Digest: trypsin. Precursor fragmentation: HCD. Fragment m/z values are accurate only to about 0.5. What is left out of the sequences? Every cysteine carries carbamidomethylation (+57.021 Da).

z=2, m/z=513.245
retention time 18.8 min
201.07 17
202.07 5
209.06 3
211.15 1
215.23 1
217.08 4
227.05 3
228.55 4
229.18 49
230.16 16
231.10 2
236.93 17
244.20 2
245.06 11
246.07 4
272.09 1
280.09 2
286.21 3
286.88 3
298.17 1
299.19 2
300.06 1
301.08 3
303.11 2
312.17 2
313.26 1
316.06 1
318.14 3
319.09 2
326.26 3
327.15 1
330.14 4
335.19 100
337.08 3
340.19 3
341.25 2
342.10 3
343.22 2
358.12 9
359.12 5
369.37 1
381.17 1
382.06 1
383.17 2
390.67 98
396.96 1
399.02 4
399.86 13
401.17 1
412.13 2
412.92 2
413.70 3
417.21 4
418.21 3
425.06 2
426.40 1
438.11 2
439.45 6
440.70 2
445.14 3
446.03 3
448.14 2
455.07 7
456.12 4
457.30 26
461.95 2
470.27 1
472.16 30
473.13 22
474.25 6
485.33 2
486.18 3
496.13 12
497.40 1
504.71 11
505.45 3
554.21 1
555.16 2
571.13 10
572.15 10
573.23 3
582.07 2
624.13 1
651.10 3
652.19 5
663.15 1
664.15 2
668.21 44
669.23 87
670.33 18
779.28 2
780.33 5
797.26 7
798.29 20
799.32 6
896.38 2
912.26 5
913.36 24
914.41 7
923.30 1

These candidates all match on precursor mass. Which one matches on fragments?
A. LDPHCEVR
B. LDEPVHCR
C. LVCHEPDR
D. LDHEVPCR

Option B.

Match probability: 99%
Matched peaks:
201.07: a2
229.18: b2
318.14: y2-NH3
330.14: a3
335.19: y2
340.19: b3-H2O
358.12: b3
472.16: y3
571.13: y4
668.21: y5
780.33: y6-NH3
797.26: y6
912.26: y7